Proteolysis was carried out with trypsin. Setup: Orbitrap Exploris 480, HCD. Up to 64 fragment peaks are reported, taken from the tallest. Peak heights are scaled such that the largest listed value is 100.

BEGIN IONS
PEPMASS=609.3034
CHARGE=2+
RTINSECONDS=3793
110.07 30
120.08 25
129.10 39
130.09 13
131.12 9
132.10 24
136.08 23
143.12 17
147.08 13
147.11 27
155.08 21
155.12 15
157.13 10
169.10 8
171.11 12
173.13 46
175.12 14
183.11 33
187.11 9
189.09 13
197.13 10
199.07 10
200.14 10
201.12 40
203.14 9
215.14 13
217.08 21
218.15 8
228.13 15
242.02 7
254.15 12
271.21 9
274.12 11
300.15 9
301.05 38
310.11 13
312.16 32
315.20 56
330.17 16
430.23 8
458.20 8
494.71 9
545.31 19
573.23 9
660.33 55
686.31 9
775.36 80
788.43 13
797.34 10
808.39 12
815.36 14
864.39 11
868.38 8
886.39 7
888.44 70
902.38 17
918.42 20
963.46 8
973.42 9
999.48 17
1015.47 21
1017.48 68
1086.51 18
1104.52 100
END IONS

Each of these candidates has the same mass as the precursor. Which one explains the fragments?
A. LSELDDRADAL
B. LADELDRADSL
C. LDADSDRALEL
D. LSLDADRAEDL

Candidate A. Totals of matched b and y ions: 12 for A, 5 for B, 4 for C and 5 for D.

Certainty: 99%
Ion assignments: 132.10 -> y1 | 173.13 -> a2 | 183.11 -> b2-H2O | 189.09 -> internal SE-CO | 199.07 -> internal SE-H2O | 201.12 -> b2 | 203.14 -> y2 | 217.08 -> internal SE | 300.15 -> y3-H2O | 312.16 -> b3-H2O | 330.17 -> b3 | 458.20 -> internal DDRA | 545.31 -> y5 | 660.33 -> y6 | 775.36 -> y7 | 888.44 -> y8 | 999.48 -> y9-H2O | 1015.47 -> b9 | 1017.48 -> y9 | 1086.51 -> b10 | 1104.52 -> y10